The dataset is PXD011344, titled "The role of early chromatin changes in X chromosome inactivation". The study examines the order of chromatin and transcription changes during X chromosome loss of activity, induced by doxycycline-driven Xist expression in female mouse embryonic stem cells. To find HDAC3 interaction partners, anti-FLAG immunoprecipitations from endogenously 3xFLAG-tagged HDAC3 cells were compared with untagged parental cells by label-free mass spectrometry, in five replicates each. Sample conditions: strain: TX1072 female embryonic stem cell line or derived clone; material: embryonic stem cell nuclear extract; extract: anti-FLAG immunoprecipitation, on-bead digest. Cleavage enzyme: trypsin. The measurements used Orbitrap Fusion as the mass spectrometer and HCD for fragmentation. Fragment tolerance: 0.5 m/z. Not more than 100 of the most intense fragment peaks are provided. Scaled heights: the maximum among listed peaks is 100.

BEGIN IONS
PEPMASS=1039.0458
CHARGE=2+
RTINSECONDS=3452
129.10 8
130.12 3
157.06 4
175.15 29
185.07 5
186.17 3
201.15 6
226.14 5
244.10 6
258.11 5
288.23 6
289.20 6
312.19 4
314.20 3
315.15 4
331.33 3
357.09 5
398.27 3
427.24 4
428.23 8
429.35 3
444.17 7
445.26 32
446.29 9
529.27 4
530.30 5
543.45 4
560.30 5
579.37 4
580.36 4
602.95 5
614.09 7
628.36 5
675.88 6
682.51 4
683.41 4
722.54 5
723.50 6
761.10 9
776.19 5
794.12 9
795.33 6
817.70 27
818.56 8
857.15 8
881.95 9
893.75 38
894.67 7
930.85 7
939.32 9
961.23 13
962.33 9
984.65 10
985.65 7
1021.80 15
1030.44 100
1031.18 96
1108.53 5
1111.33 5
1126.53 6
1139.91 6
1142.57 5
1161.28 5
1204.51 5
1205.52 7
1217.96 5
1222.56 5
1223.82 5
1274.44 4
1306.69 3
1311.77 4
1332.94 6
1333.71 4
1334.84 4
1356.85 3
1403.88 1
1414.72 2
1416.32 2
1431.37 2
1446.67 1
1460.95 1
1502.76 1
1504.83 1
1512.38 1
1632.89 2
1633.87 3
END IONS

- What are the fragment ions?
  1030.44 parent-H2O++, 445.26 y3, 175.15 y1, 817.70 y13++ or y6, 984.65 b9, 881.95 y14++, 761.10 y12++, 939.32 y15++, 446.29 y3 isotope, 428.23 y3-NH3 or b8++, 985.65 b9 isotope, 1205.52 y9-NH3, 444.17 b4, 675.88 y10++, 201.15 b2, 560.30 y4, 1204.51 y9-H2O, 1222.56 y9, 529.27 a5, 157.06 y1-H2O, 315.15 b3, 331.33 y2, 314.20 y2-NH3, 1633.87 y13, 1632.89 b14, 1502.76 y12-H2O

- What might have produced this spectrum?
  SLNELGIKELYAWDNRR, 0.99

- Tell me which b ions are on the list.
  b2, b3, b4, b9 and b14.

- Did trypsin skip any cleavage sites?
  2, located after K8 and R16.